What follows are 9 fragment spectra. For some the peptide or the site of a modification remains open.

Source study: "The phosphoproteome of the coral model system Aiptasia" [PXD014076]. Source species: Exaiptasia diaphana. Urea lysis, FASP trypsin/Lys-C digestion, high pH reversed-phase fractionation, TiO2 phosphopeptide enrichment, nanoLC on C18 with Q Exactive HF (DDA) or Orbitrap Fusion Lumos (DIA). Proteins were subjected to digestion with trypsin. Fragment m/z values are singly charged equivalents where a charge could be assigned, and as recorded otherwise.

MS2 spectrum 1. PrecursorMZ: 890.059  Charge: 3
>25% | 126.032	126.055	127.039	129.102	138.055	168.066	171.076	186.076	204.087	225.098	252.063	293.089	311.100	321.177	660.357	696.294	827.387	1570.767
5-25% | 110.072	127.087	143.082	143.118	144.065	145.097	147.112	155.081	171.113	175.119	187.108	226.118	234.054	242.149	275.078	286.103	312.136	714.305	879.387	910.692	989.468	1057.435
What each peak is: y6 at 660.357 | b7-18 at 696.294 | y3 at 321.177 | y1-18 at 129.102 | b2 at 225.098 | b8 at 827.387 | b7 at 714.305 | immonium H at 110.072 | y1 at 147.112 | b10 at 1057.435
Ranked matches:
1) SHSTDSVLDDSSSQNNTGSSPEISSK isolated at M+2 (likely, 65%)
2) SHSTDSVLDDSSSQN(+0.98)NTGSSPEISSK isolated at M+1 (unlikely, 10%)
3) SHSTDSVLDDSSSQNN(+0.98)TGSSPEISSK isolated at M+1 (unlikely, 10%)
4) anything else (unlikely, 15%)
The 1 Da shift has two readings: isotope or deamidation.
Neutral mass: 2667.155 Da (M+2 peak)

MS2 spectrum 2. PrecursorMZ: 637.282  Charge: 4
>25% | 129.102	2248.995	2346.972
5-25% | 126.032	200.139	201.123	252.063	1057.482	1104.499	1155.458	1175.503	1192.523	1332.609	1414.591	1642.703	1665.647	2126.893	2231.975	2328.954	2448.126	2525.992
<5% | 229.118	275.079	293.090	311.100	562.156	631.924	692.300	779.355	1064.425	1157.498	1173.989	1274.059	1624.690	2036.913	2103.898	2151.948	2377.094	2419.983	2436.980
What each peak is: y20-98 at 2248.995 | y20 at 2346.972 | y1-18 at 129.102 | y10-98 at 1057.482 | y10 at 1155.458 | b2 at 200.139 | y20-18 at 2328.954 | internal VE-28 at 201.123 | y21-98 at 2377.094 | y19-98 at 2151.948 | internal PDENHV at 692.300 | y20(2+) at 1173.989 | y18-98 at 2036.913 | y14-98(2+) at 779.355 | internal VE at 229.118
Ranked matches:
1) AKPDENHVEENKPAEESQS(+79.97)AEK (possible, 50%)
2) AKPDENHVEENKPAEES(+79.97)QSAEK (possible, 40%)
Same sequence; the site is what is uncertain.
Neutral mass: 2545.099 Da

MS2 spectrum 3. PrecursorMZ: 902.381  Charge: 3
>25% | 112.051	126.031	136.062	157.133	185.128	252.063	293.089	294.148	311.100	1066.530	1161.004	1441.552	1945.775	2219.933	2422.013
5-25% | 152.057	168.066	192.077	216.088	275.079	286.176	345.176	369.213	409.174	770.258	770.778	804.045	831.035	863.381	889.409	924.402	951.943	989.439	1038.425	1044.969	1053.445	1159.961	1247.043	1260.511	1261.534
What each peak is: y22-98 at 2422.013 | y21-98(2+) at 1161.004 | y17 at 1945.775 | y20-98 at 2219.933 | b2 at 185.128 | a2 at 157.133 | y2 at 294.148 | y22(2+) at 1260.511 | y23-98(2+) at 1247.043 | y17-98(2+) at 924.402 | b3 at 286.176 | b4-18 at 369.213 | y3 at 409.174 | y3-64 at 345.176
Ranked matches:
1) IATTDQEAEAERNAS(+79.97)GDIDIDDM(+15.99)K isolated at M+1 (probable, 90%)
Neutral mass: 2704.121 Da (M+1 peak)

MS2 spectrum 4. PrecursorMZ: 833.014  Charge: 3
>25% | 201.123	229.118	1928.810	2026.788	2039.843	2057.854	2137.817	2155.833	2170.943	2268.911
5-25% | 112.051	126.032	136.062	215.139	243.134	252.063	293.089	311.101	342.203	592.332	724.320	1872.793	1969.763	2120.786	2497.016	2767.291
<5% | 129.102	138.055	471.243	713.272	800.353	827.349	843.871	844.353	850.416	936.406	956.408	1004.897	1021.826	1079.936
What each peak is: y17-98 at 1928.810 | y17 at 2026.788 | y18-98 at 2057.854 | y19 at 2268.911 | b2 at 229.118 | y18-18 at 2137.817 | y18 at 2155.833 | y19-98 at 2170.943 | a2 at 201.123 | b3 at 342.203 | y16 at 1969.763 | parent at 2497.016 | internal LE at 243.134 | y5 at 592.332 | internal LE-28 at 215.139 | y17-18(2+) at 1004.897 | b4 at 471.243 | parent-98(3+) at 800.353 | y7 at 850.416 | y16-98(2+) at 936.406 | y1-18 at 129.102
Ranked matches:
1) DLLEGGQDS(+79.97)HQEEEEETSKEK (probable, 90%)
Neutral mass: 2496.020 Da
Cleavage: one end was not made by the enzyme

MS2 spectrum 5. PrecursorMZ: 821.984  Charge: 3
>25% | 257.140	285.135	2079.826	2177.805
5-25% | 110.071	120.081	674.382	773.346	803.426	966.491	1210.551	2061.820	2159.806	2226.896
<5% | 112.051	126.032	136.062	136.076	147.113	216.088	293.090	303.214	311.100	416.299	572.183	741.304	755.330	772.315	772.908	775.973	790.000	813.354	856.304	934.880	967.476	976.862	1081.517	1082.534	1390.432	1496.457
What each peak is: y17-98 at 2079.826 | b2 at 285.135 | y17 at 2177.805 | a2 at 257.140 | y7 at 966.491 | y18-98 at 2226.896 | y9 at 1210.551 | y5 at 674.382 | y6 at 803.426 | immonium H at 110.071 | immonium F at 120.081 | y17-18 at 2159.806 | y8 at 1081.517 | immonium Y at 136.076 | b7 at 856.304 | internal PDDED at 572.183 | y1 at 147.113 | y3 at 416.299 | y2 at 303.214 | b12 at 1496.457
Ranked matches:
1) HFPDDEDNS(+79.97)DEDYEEELRK isolated at M+2 (confident, 99%)
Neutral mass: 2462.930 Da (M+2 peak)

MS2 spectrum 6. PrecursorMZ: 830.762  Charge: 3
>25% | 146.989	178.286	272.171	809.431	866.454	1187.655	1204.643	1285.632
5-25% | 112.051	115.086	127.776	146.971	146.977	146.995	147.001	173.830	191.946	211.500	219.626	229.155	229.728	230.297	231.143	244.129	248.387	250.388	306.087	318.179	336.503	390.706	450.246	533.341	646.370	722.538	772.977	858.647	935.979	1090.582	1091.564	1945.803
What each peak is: y12-98 at 1187.655 | y12 at 1285.632 | b12 at 1204.643 | b8 at 809.431 | b9 at 866.454 | y2 at 272.171 | b11 at 1091.564 | b5 at 450.246 | b7 at 646.370
Ranked matches:
1) HGGVVPVYGPQLPPAVS(+79.97)QLPGSPR isolated at M+1 (likely, 65%)
2) HGGVVPVYGPQLPPAVSQLPGS(+79.97)PR isolated at M+1 (unlikely, 20%)
Same sequence; the site is what is uncertain.
Neutral mass: 2489.264 Da (M+1 peak)

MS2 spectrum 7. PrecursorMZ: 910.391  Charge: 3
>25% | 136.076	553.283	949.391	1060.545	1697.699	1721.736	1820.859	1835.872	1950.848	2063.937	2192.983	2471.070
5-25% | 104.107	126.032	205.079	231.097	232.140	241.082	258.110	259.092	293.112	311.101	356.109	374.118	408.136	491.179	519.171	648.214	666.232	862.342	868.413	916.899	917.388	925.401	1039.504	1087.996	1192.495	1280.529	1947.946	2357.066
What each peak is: y19 at 1950.848 | y20 at 2063.937 | y9 at 949.391 | y21 at 2192.983 | y5 at 553.283 | immonium Y at 136.076 | y17 at 1721.736 | y23 at 2471.070 | b3-18 at 356.109 | b2 at 259.092 | b5-18 at 648.214 | a2 at 231.097 | b2-18 at 241.082 | b4-18 at 519.171 | y18-17(2+) at 916.899 | b3 at 374.118 | b5 at 666.232 | y21-18(2+) at 1087.996 | y18(2+) at 925.401 | y12 at 1192.495 | internal YE at 293.112 | b7-18 at 862.342 | y2 at 232.140
Ranked matches:
1) EEDYELTQAEIESGSVGATS(+79.97)PSHGR (likely, 75%)
2) EEDYELTQAEIESGSVGAT(+79.97)SPSHGR (unlikely, 15%)
Same sequence; the site is what is uncertain.
Neutral mass: 2728.151 Da

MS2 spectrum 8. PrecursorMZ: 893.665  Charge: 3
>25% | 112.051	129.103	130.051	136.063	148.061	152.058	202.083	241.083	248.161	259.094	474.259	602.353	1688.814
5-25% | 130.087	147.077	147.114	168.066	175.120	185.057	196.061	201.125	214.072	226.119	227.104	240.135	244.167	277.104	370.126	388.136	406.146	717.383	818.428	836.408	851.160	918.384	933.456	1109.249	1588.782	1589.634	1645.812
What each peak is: y1-18 at 129.103 | y4 at 474.259 | b2 at 202.083 | y2 at 248.161 | y5 at 602.353 | y1 at 147.114 | y1-17 at 130.087 | y7 at 818.428 | b2-17 at 185.057 | y8 at 933.456 | y6 at 717.383
Ranked matches:
1) SNVS(+79.97)FMKDDES(+79.97)DDDDTDKPETK isolated at M+1 (probable, 90%)
Neutral mass: 2677.973 Da (M+1 peak)

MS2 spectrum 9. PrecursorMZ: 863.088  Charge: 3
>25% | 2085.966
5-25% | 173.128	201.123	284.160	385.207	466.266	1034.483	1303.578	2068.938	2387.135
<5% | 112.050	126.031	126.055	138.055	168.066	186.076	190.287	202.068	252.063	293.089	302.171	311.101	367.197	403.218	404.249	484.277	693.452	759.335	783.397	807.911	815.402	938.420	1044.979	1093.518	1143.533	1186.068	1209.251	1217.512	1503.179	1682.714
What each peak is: y19 at 2085.966 | y22 at 2387.135 | a2 at 173.128 | y12 at 1303.578 | b4-18 at 385.207 | b2 at 201.123 | y19-18(2+) at 1034.483 | b3-18 at 284.160 | b5-18 at 484.277 | y4 at 404.249 | y21(2+) at 1143.533 | b4 at 403.218 | y17(2+) at 938.420 | b3 at 302.171
Ranked matches:
1) TVTTVPLTDNNKPDNDTQNN(+0.98)GSLK (likely, 65%)
2) TVTTVPLTDNNKPDNDTQN(+0.98)NGSLK (unlikely, 5%)
3) TVTTVPLTDNNKPDN(+0.98)DTQNNGSLK (unlikely, 5%)
4) anything else (unlikely, 25%)
Same sequence; the site is what is uncertain.
Neutral mass: 2586.242 Da